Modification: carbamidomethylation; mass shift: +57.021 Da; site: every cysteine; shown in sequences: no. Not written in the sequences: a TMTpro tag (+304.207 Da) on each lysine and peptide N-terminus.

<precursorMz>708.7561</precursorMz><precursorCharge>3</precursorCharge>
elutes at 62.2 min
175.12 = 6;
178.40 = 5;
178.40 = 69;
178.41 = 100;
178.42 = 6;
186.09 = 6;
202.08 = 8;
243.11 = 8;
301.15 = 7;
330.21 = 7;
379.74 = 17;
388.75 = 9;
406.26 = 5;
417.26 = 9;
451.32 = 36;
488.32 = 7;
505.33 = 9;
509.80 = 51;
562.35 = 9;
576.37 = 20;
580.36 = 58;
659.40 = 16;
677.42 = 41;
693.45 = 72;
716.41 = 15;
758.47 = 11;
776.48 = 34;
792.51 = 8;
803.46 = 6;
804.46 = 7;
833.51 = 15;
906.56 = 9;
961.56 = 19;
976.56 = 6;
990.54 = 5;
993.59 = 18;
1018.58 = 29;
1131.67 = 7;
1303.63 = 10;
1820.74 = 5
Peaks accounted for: 451.32 is y1; 580.36 is y2; 693.45 is y3; 792.51 is y4; 906.56 is y5; 993.59 is y6; 406.26 is b1; 505.33 is b2; 576.37 is b3; 677.42 is b4; 776.48 is b5; 833.51 is b6; 961.56 is b7; 1018.58 is b8; 1131.67 is b9; 562.35 is y2-H2O; 976.56 is y6-NH3; 659.40 is b4-H2O; 758.47 is b5-H2O; 186.09 is internal GQ; 202.08 is internal SN; 243.11 is internal GQG; 301.15 is internal SNV
Match: TVATVGQGISNVIEK
Certainty: 0.99
Next best: none
Mods: only the fixed ones
Elemental formula: C81[13C]14H164N20[15N]4O29
Monoisotopic mass: 2123.2447 Da
Backbone bonds with an ion: 14 of 14
Protein match: Protein FAM114A2 (FAM114A2, Q9NRY5)
Protein positions: 99-113
Peptide ends: one end was not made by the enzyme

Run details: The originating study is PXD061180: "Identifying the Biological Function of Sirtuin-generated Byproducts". The origin of the sample is Homo sapiens. The sample: strain: HCT116; material: cell lysate; extract: soluble fraction after 48-58 °C heat gradient; multiplexed treatments: water control, O-acetyl-ADP-ribose, ADP-ribose, nicotinamide, NAD, AMP (1 mM each). Proteolysis: trypsin. MS/MS on Orbitrap Fusion Lumos, fragmentation by HCD.